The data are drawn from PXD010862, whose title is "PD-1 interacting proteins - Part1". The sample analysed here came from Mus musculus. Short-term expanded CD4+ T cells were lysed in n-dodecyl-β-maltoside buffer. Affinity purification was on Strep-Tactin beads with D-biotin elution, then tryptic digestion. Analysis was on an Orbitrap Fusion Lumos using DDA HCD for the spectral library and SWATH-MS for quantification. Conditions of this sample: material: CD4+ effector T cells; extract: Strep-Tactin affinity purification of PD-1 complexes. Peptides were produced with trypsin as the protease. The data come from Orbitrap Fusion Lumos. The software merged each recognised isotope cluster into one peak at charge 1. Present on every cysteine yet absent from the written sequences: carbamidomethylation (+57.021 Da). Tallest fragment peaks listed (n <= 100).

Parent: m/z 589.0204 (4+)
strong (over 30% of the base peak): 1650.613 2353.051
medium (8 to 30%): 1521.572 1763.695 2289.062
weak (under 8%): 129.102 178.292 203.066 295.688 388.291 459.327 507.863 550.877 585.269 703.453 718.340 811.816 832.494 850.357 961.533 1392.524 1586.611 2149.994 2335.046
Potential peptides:
1) SDLEM[Oxidation]QYETLQEELMALKK + a calcium ion in place of two protons (+37.947 Da) (site open), about even
What each peak is: 388.291 -> y3 | 459.327 -> y4 | 295.688 -> y5 2+ | 703.453 -> y6 | 832.494 -> y7 | 961.533 -> y8 | 203.066 -> b2 | 1392.524 -> b11 | 1521.572 -> b12 | 1650.613 -> b13 | 1763.695 -> b14 | 129.102 -> y1-H2O | 1586.611 -> b13-CH4SO | 2353.051 -> precursor